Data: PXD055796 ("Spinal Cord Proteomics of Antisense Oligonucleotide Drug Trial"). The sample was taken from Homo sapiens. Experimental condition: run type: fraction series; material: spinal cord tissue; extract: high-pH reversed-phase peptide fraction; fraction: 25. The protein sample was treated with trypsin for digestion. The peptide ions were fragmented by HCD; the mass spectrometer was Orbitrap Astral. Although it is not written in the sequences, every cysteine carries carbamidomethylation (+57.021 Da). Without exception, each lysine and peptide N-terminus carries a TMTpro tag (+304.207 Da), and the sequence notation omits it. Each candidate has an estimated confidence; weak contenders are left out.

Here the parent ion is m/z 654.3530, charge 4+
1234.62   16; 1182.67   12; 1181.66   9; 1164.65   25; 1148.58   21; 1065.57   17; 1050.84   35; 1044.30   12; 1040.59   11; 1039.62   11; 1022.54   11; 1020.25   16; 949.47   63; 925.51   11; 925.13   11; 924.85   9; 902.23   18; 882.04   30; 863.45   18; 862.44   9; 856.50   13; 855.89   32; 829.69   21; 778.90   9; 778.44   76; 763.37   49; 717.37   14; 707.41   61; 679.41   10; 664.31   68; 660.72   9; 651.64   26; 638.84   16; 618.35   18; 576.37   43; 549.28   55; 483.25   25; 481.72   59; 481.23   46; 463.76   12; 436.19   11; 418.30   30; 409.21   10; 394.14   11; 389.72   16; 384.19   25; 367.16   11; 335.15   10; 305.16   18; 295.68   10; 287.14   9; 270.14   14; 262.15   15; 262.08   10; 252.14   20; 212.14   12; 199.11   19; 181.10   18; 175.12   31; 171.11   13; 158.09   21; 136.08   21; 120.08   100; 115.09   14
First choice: LTGMAFRVPTAN(deam)VSVVDLTCR at M+2
Confidence in the match: 90%
Modifications: deamidation on N12
Formula: C107[13C]7H191N29[15N]2O34S2
Monoisotopic mass: 2611.3787 Da
Intensity explained: 50%
Cleavages seen: 14 of 20
Organism: Homo sapiens
Measured neutral mass: 2613.383 Da (M+2 peak)
Order taken from the database: T2-G3, R7-T10, A11-V13
Annotated peaks: 120.08 (immonium F); 158.09 (y1-NH3+); 171.11 (internal PT-CO); 175.12 (y1+); 181.10 (internal PT-H2O); 199.11 (internal PT); 262.08 (internal TC); 270.14 (internal PTA); 335.15 (y2+); 418.30 (b1+); 436.19 (y3+); 549.28 (y4+); 576.37 (b3+); 664.31 (y5+); 679.41 (a4+); 707.41 (b4+); 763.37 (y6+); 778.44 (b5+); 862.44 (y7+); 863.45 (y7+ isotope); 925.51 (b6+); 949.47 (y8+); 1234.62 (y11+)